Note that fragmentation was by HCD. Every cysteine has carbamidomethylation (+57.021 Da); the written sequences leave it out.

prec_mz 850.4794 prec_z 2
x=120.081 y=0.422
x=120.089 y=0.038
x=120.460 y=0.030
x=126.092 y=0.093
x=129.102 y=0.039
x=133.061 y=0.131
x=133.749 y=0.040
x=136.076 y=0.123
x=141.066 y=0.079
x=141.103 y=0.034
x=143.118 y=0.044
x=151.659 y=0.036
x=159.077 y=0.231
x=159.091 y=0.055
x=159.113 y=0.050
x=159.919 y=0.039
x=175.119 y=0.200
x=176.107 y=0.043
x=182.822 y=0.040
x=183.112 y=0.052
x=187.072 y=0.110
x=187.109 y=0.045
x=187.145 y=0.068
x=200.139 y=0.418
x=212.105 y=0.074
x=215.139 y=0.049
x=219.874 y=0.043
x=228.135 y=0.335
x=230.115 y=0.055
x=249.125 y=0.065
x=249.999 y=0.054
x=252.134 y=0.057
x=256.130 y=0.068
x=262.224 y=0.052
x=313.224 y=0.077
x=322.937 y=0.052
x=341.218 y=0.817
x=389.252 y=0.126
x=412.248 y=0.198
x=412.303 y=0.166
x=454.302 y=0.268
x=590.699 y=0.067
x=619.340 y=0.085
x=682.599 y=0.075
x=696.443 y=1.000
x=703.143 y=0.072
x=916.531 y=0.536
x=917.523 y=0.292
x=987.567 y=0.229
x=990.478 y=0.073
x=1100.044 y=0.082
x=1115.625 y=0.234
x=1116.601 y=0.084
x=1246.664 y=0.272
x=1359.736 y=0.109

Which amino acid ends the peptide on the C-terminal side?
It is arginine (R).

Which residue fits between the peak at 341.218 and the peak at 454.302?
The residue matching the gap of 113.084 is leucine or isoleucine (L/I), residue mass 113.084.

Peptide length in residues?
Number of residues: 15.

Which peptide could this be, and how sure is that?
NLILMQAGYPPITIR
Confidence in the match: high
Close rivals: none

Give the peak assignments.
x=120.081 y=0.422 [n/a]
x=120.089 y=0.038 [n/a]
x=120.460 y=0.030 [n/a]
x=126.092 y=0.093 [n/a]
x=129.102 y=0.039 [n/a]
x=133.061 y=0.131 [n/a]
x=133.749 y=0.040 [n/a]
x=136.076 y=0.123 [Y immonium]
x=141.066 y=0.079 [n/a]
x=141.103 y=0.034 [n/a]
x=143.118 y=0.044 [n/a]
x=151.659 y=0.036 [n/a]
x=159.077 y=0.231 [n/a]
x=159.091 y=0.055 [n/a]
x=159.113 y=0.050 [n/a]
x=159.919 y=0.039 [n/a]
x=175.119 y=0.200 [y1]
x=176.107 y=0.043 [n/a]
x=182.822 y=0.040 [n/a]
x=183.112 y=0.052 [n/a]
x=187.072 y=0.110 [n/a]
x=187.109 y=0.045 [n/a]
x=187.145 y=0.068 [IT-CO internal]
x=200.139 y=0.418 [a2]
x=212.105 y=0.074 [n/a]
x=215.139 y=0.049 [IT internal]
x=219.874 y=0.043 [n/a]
x=228.135 y=0.335 [b2]
x=230.115 y=0.055 [n/a]
x=249.125 y=0.065 [n/a]
x=249.999 y=0.054 [n/a]
x=252.134 y=0.057 [n/a]
x=256.130 y=0.068 [n/a]
x=262.224 y=0.052 [n/a]
x=313.224 y=0.077 [a3]
x=322.937 y=0.052 [n/a]
x=341.218 y=0.817 [b3]
x=389.252 y=0.126 [y3]
x=412.248 y=0.198 [n/a]
x=412.303 y=0.166 [n/a]
x=454.302 y=0.268 [b4]
x=590.699 y=0.067 [n/a]
x=619.340 y=0.085 [n/a]
x=682.599 y=0.075 [n/a]
x=696.443 y=1.000 [y6]
x=703.143 y=0.072 [n/a]
x=916.531 y=0.536 [y8]
x=917.523 y=0.292 [n/a]
x=987.567 y=0.229 [y9]
x=990.478 y=0.073 [n/a]
x=1100.044 y=0.082 [n/a]
x=1115.625 y=0.234 [y10]
x=1116.601 y=0.084 [n/a]
x=1246.664 y=0.272 [y11]
x=1359.736 y=0.109 [y12]